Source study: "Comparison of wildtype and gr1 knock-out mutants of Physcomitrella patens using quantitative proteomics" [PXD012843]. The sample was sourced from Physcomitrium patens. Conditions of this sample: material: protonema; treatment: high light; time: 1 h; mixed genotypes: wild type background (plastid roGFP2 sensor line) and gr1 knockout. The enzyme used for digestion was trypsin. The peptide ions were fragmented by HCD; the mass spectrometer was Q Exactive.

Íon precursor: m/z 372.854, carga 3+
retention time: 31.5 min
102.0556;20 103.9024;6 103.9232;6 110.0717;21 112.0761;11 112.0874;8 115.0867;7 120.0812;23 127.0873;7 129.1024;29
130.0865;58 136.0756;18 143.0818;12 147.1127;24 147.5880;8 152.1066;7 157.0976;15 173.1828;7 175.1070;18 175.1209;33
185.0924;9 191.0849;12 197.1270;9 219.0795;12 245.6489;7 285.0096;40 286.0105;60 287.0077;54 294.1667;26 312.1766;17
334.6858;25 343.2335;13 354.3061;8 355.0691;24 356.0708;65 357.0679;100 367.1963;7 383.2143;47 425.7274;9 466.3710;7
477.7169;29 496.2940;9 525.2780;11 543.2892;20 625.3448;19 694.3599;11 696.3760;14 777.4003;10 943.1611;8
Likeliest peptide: TTM[Oxidation]AAEIAHR (0.99)
Formula: C45H77N15O16S
Monoisotopic mass: 1115.5393 Da
Matched intensity: 24%
Bond coverage: 6 of 9
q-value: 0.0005
From protein: Uncharacterized protein (LOC112292873, A9TKC4)
Residues: 196-205
Organism: Physcomitrium patens
Peak labels:
immonium E: 102.0556
immonium H: 110.0717
immonium R-NH3: 112.0874
a2: 175.1070
y1: 175.1209
b2-H2O: 185.0924
y2-H2O: 294.1667
y2: 312.1766
y3: 383.2143
y4: 496.2940
y5: 625.3448
y6: 696.3760